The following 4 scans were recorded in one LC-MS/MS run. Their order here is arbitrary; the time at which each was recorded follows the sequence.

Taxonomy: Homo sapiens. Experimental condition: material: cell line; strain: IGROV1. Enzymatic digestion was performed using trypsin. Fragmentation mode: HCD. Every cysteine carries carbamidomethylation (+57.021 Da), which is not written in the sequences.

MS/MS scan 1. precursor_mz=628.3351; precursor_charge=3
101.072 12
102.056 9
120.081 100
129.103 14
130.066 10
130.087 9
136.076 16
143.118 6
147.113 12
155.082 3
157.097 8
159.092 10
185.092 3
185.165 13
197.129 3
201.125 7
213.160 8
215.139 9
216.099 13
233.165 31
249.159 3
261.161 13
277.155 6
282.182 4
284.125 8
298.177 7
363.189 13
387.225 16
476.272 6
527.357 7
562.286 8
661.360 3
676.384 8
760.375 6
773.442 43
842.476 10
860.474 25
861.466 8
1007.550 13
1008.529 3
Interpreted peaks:
147.113  y1
363.189  y3
476.272  y4
676.384  y6
773.442  y7
387.225  y7^2
860.474  y8
1007.550  y9
261.161  b2
562.286  b5
661.360  b6
129.103  y1-H2O
130.087  y1-NH3
130.066  y2-NH3^2
842.476  y8-H2O
233.165  a2
157.097  int(SP-CO)
185.092  int(SP)
201.125  int(SL)
216.099  int(SQ)
298.177  int(PSL)
101.072  imm(Q)
102.056  imm(E)
120.081  imm(F)
Top hit: FLATEVSQFSPSLISEK
Confidence in the match: 0.99
RT (min): 204.7

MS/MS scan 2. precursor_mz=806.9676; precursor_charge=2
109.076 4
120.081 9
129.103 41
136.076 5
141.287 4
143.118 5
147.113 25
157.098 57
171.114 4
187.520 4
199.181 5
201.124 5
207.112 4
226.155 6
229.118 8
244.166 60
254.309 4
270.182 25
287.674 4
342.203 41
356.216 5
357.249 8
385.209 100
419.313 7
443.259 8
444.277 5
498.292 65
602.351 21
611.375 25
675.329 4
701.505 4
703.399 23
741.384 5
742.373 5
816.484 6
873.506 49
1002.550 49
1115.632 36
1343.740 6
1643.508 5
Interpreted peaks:
147.113  y1
244.166  y2
357.249  y3
444.277  y4
602.351  y6
703.399  y7
816.484  y8
873.506  y9
1002.550  y10
1115.632  y11
1343.740  y13
157.098  b1
270.182  b2
385.209  b3
498.292  b4
611.375  b5
226.155  y2-H2O
129.103  a1
143.118  int(GL-CO)
171.114  int(GL)
201.124  int(SL)
229.118  int(LD)
342.203  int(LDL)
356.216  int(LLE)
Top hit: (carb)-LLDLLEGLTGTSLPK
Confidence in the match: 0.99
RT (min): 258.4

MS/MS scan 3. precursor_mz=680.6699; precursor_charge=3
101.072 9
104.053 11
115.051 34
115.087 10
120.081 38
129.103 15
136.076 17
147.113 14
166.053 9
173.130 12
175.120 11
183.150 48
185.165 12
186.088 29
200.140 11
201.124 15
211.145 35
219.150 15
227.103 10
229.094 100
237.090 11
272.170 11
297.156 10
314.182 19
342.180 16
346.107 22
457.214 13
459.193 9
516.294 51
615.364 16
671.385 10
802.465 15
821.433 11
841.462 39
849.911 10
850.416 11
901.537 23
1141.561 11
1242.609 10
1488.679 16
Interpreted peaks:
175.120  y1
272.170  y2
516.294  y4
615.364  y5
841.462  y7
1141.561  y10
1242.609  y11
1488.679  y13
849.911  y15^2
115.051  b1
229.094  b2
342.180  b3
314.182  a3
183.150  int(IP-CO)
211.145  int(IP)
227.103  int(PE)
457.214  int(PIMD)
104.053  imm(M)
120.081  imm(F)
850.416  y15^2 13C
Top hit: (carb)-ANIPIMDTGENPEVPFPR
Confidence in the match: 0.99
RT (min): 223.2

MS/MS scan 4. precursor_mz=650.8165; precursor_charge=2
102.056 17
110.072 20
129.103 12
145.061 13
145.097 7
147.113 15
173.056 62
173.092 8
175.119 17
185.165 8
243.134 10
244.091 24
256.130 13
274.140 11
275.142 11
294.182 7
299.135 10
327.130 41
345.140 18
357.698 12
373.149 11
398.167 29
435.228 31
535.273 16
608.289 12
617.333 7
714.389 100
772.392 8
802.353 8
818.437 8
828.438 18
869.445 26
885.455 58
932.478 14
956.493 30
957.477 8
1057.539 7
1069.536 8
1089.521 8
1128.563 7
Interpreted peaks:
175.119  y1
617.333  y6
714.389  y7
357.698  y7^2
828.438  y8
885.455  y9
956.493  y10
1057.539  y11
1128.563  y12
173.056  b1
244.091  b2
345.140  b3
327.130  b3-H2O
398.167  b4-H2O
145.061  a1
145.097  int(AT-CO)
173.092  int(AT)
102.056  imm(E)
Top hit: (carb)-EATAGNPGGQTVR
Confidence in the match: 0.99
RT (min): 46.9